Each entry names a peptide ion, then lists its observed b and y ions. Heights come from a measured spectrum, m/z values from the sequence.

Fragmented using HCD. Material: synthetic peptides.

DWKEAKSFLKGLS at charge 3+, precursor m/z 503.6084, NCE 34
106.050	56 y(1),
219.134	14 y(2),
276.155	3 y(3),
302.114	36 b(2),
332.705	6 y(6)²⁺,
376.221	5 y(7)²⁺,
379.695	6 b(6)²⁺,
404.250	43 y(4),
423.211	10 b(7)²⁺,
430.208	5 b(3),
440.269	13 y(8)²⁺,
475.787	20 y(9)²⁺,
496.745	3 b(8)²⁺,
517.334	51 y(5),
540.308	29 y(10)²⁺,
559.251	24 b(4),
604.356	100 y(11)²⁺,
617.335	9 b(10)²⁺,
630.288	18 b(5),
645.846	14 b(11)²⁺,
664.403	22 y(6),
697.396	5 y(12)²⁺,
702.388	7 b(12)²⁺,
751.435	35 y(7),
758.383	6 b(6),
879.530	1 y(8),
950.567	5 y(9),
1079.609	2 y(10),
1105.568	2 b(9)

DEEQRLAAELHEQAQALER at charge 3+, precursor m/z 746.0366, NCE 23
175.119	15 y(1),
304.162	4 y(2),
488.283	5 y(4),
521.744	6 b(9)²⁺,
541.273	44 y(9)²⁺,
597.815	100 y(10)²⁺,
616.341	17 y(5),
646.815	49 b(11)²⁺,
662.336	8 y(11)²⁺,
687.378	22 y(6),
697.855	4 y(12)²⁺,
711.336	57 b(12)²⁺,
775.366	46 b(13)²⁺,
789.915	4 y(14)²⁺,
810.884	22 b(14)²⁺,
815.437	36 y(7),
874.914	5 b(15)²⁺,
910.432	4 b(16)²⁺,
944.480	47 y(8),
1031.495	15 b(18)²⁺,
1042.480	57 b(9),
1081.538	11 y(9),
1155.564	23 b(10)

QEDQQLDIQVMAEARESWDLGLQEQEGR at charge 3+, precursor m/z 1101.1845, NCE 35
175.119	63 y(1),
232.140	49 y(2),
245.124	14 y(4)²⁺,
258.108	31 b(2),
373.135	35 b(3),
489.242	33 y(4),
618.284	23 y(5),
746.343	17 y(6),
887.429	41 y(15)²⁺,
916.448	37 y(8),
1029.532	100 y(9),
1166.553	16 y(20)²⁺,
1223.095	16 y(21)²⁺,
1280.608	16 y(22)²⁺,
1417.671	21 y(12),
1546.713	19 y(13)

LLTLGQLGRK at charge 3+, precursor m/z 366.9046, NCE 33
147.113	7 y(1),
227.175	11 b(2),
237.163	1 y(4)²⁺,
301.193	2 y(5)²⁺,
303.214	1 y(2),
328.223	2 b(3),
329.703	23 y(6)²⁺,
360.235	20 y(3),
386.245	22 y(7)²⁺,
436.769	24 y(8)²⁺,
473.319	25 y(4),
493.311	5 y(9)²⁺,
601.378	10 y(5),
658.399	100 y(6),
771.484	18 y(7),
872.531	5 y(8)

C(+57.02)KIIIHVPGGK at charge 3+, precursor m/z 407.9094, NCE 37
131.081	1 y(3)²⁺,
147.113	18 y(1),
179.608	4 y(4)²⁺,
204.134	26 y(2),
258.154	1 b(4)²⁺,
261.156	46 y(3),
289.133	13 b(2),
297.672	8 y(6)²⁺,
354.214	3 y(7)²⁺,
358.208	100 y(4),
383.226	6 b(6)²⁺,
402.217	26 b(3),
410.756	1 y(8)²⁺,
432.760	1 b(7)²⁺,
457.277	11 y(5),
515.301	23 b(4),
594.336	3 y(6),
628.385	15 b(5),
707.420	2 y(7),
765.444	4 b(6),
820.504	1 y(8),
864.512	1 b(7)

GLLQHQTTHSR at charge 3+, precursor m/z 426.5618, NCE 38
171.113	18 b(2),
175.119	98 y(1),
262.151	21 y(2),
399.210	42 y(3),
433.715	48 y(7)²⁺,
500.258	38 y(4),
601.305	63 y(5),
729.364	100 y(6),
866.423	23 y(7)

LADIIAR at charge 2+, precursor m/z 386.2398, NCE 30
175.119	17 y(1),
185.128	21 b(2),
236.666	1 y(4)²⁺,
246.156	7 y(2),
300.155	17 b(3),
359.240	23 y(3),
413.239	3 b(4),
472.324	41 y(4),
526.324	2 b(5),
587.351	100 y(5),
658.388	63 y(6)

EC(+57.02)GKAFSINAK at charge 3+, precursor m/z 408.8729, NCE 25
147.113	10 y(1),
166.600	1 y(3)²⁺,
218.150	11 y(2),
223.142	4 y(4)²⁺,
266.658	7 y(5)²⁺,
290.081	3 b(2),
332.193	46 y(3),
340.192	6 y(6)²⁺,
347.155	1 b(6)²⁺,
375.711	1 y(7)²⁺,
439.758	6 y(8)²⁺,
445.277	33 y(4),
468.269	57 y(9)²⁺,
475.197	1 b(4),
532.309	100 y(5),
546.234	1 b(5),
548.284	21 y(10)²⁺,
679.377	16 y(6),
693.302	1 b(6),
750.414	20 y(7),
780.334	1 b(7),
878.509	1 y(8)

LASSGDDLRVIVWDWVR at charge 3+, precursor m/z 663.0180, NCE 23
175.119	1 y(1),
185.128	32 b(2),
272.160	4 b(3),
274.187	1 y(2),
359.193	1 b(4),
381.190	1 y(5)²⁺,
416.214	1 b(5),
430.724	1 y(6)²⁺,
458.230	1 b(9)²⁺,
460.267	4 y(3),
487.266	1 y(7)²⁺,
507.764	3 b(10)²⁺,
531.241	1 b(6),
564.306	2 b(11)²⁺,
575.294	2 y(4),
613.841	2 b(12)²⁺,
614.851	1 y(9)²⁺,
646.268	1 b(7),
671.393	10 y(10)²⁺,
706.880	1 b(13)²⁺,
728.907	2 y(11)²⁺,
759.352	1 b(8),
761.373	6 y(5),
764.394	1 b(14)²⁺,
786.420	3 y(12)²⁺,
814.931	13 y(13)²⁺,
857.433	1 b(15)²⁺,
858.447	15 y(14)²⁺,
860.441	5 y(6),
901.963	100 y(15)²⁺,
906.968	1 b(16)²⁺,
915.453	1 b(9),
937.481	23 y(16)²⁺,
973.525	1 y(7),
1014.521	1 b(10),
1072.594	1 y(8),
1127.605	1 b(11),
1226.674	1 b(12)

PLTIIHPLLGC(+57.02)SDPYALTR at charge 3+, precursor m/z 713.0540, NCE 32
175.119	28 y(1),
211.144	100 b(2),
312.192	6 b(3),
338.213	4 b(6)²⁺,
360.706	5 y(6)²⁺,
386.739	2 b(7)²⁺,
389.251	2 y(3),
425.276	5 b(4),
443.281	4 b(8)²⁺,
460.288	7 y(4),
538.360	2 b(5),
623.351	6 y(5),
675.419	7 b(6),
720.404	38 y(6),
731.872	4 y(13)²⁺,
800.401	5 y(14)²⁺,
835.431	5 y(7),
922.463	3 y(8),
964.009	4 y(17)²⁺,
1139.515	10 y(10),
1252.599	4 y(11),
1462.736	9 y(13)